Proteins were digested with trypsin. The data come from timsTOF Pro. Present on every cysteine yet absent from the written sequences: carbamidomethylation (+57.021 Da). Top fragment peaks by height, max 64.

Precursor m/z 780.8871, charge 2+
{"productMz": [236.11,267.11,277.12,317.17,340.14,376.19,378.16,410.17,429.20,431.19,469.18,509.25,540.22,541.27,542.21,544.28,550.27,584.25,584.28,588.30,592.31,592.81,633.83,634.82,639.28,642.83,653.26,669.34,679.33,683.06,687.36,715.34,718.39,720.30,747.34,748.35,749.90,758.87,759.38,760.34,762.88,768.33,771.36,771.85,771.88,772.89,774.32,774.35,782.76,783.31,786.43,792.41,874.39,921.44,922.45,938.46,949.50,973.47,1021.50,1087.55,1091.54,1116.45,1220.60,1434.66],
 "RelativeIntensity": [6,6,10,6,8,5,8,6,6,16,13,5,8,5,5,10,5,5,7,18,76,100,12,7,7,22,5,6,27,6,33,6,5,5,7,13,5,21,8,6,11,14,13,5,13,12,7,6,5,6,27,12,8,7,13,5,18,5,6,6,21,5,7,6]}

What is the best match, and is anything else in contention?
1. FETPHYVVNVAER	0.99

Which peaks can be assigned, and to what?
592.81 = y10 2+ isotope, 592.31 = y10 2+, 687.36 = y6, 786.43 = y7, 642.83 = y11 2+, 949.50 = y8, 588.30 = y5, 771.88 = prec-H2O 2+, 633.83 = y11-H2O 2+, 277.12 = b2, 874.39 = b7, 378.16 = b3, 973.47 = b8

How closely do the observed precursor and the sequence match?
By calculation the m/z is 780.8939, which means an error of -8.7 ppm.

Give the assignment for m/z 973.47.
m/z 973.47 is assigned as b8, that is, the first 8 residues (FETPHYVV), charge 1+.

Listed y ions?
y5, y6, y7, y8, y10 and y11.

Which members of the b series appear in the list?
b2, b3, b7 and b8.